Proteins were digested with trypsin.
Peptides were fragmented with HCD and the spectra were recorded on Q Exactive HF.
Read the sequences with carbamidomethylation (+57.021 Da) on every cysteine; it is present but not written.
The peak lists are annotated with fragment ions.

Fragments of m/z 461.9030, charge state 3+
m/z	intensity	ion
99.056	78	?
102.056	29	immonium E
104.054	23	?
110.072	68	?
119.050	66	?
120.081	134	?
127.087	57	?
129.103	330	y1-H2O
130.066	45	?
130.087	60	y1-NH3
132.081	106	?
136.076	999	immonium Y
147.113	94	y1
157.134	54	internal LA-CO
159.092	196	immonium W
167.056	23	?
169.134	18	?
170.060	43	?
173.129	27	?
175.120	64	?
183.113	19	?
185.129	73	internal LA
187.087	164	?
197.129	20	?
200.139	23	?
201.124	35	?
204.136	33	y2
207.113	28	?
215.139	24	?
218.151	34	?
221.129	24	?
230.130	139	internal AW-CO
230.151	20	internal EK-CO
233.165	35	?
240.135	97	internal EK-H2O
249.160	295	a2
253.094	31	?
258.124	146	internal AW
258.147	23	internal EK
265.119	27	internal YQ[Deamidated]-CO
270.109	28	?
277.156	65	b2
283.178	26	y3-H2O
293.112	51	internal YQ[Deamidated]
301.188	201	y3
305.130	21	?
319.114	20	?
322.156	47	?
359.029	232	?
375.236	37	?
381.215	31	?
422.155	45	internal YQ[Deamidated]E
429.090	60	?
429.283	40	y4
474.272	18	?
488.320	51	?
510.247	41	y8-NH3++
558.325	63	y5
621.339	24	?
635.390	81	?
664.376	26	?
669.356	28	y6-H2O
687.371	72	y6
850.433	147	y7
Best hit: YLAWYQ[Deamidated]EKPGK (prob. 99%)
Formula: C67H94N14O18; Theoretical neutral mass: 1382.6871 Da; Mass error: +0.1 ppm; Matched intensity: 65%; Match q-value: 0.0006; Observed mass: 1382.687 Da; Order not fixed by the main ion series: Y1-L2, A3-W4